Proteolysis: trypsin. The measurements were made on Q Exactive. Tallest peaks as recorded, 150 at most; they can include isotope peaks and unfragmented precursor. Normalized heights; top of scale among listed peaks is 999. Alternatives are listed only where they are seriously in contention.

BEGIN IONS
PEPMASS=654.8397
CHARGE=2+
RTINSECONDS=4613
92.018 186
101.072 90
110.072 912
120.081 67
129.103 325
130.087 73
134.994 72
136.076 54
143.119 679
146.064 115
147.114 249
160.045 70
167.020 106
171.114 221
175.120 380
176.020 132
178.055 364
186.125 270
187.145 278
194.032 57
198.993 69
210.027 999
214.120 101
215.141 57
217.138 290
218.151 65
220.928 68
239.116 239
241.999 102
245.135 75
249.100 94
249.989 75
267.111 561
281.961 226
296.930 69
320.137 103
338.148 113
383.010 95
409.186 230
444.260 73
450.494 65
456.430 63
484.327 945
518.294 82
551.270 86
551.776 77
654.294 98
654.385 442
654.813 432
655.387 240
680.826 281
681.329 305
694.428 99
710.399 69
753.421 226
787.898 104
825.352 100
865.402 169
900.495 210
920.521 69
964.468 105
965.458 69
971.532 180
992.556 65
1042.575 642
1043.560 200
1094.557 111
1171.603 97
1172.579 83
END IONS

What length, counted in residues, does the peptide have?
A total of 12 residues.

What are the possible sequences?
HEAAFGPDPVLR
Reliability: confident, 99%
Also possible: none close

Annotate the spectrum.
484.327 → y4
110.072 → imm(H)
1042.575 → y10
267.111 → b2
175.120 → y1
239.116 → a2
409.186 → b4
753.421 → y7
900.495 → y8
971.532 → y9
338.148 → b3
320.137 → b3-H2O
825.352 → b8
1171.603 → y11
249.100 → b2-H2O
120.081 → imm(F)

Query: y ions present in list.
y1, y4, y7, y8, y9, y10 and y11.